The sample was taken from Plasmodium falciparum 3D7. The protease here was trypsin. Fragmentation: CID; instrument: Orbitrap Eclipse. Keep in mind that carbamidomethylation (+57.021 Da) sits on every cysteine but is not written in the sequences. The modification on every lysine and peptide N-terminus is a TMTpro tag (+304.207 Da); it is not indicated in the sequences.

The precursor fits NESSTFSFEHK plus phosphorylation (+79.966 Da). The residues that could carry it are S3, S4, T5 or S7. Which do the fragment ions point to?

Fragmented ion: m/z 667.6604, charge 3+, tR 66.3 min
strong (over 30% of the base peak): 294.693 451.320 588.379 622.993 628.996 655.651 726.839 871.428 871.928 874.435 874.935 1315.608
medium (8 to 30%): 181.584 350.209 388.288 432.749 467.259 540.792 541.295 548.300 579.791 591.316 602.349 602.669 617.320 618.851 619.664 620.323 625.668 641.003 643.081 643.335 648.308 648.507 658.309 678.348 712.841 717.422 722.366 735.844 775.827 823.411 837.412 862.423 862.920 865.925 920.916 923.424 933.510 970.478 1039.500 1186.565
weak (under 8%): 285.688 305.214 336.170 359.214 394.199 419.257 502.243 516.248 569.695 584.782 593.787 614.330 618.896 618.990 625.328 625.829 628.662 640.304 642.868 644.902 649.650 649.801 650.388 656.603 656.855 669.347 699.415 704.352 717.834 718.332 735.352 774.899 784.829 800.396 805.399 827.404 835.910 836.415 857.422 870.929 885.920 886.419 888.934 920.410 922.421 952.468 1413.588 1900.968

There is a fit between y5²⁺ at 516.248, b5 at 823.411 and b6 at 970.478 and S7, and none between y5²⁺ at 516.248, b5 at 823.411 and b6 at 970.478 and T5. The evidence from b4 at 722.366, b5 at 823.411 and b6 at 970.478 fits S7 and not S4. The signal assigned to b4 at 722.366, b5 at 823.411 and b6 at 970.478 is compatible with S7 and not with S3. The site is S7, that is, NESSTFS(ph)FEHK.

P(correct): 0.99
Identified fragments: {"294.69": "y2²⁺", "305.21": "cleaved tag", "350.21": "y3-H2O²⁺", "359.21": "y3²⁺", "419.26": "b1", "432.75": "y4²⁺", "451.32": "y1", "467.26": "y5-H3PO4²⁺", "516.25": "y5²⁺", "540.79": "y6-H3PO4²⁺", "541.30": "y6-H3PO4²⁺ M+1", "548.30": "b2", "588.38": "y2", "591.32": "y7-H3PO4²⁺", "617.32": "b3-H2O", "640.30": "y7²⁺", "678.35": "y9-H3PO4²⁺", "699.42": "y3-H2O", "704.35": "b4-H2O", "717.42": "y3", "718.33": "y9-H2O²⁺", "722.37": "b4", "726.84": "b10-H3PO4²⁺", "775.83": "b10²⁺", "805.40": "b5-H2O", "823.41": "b5", "933.51": "y5-H3PO4", "952.47": "b6-H2O", "970.48": "b6", "1039.50": "b7-H3PO4", "1186.57": "b8-H3PO4", "1315.61": "b9-H3PO4", "1413.59": "b9"}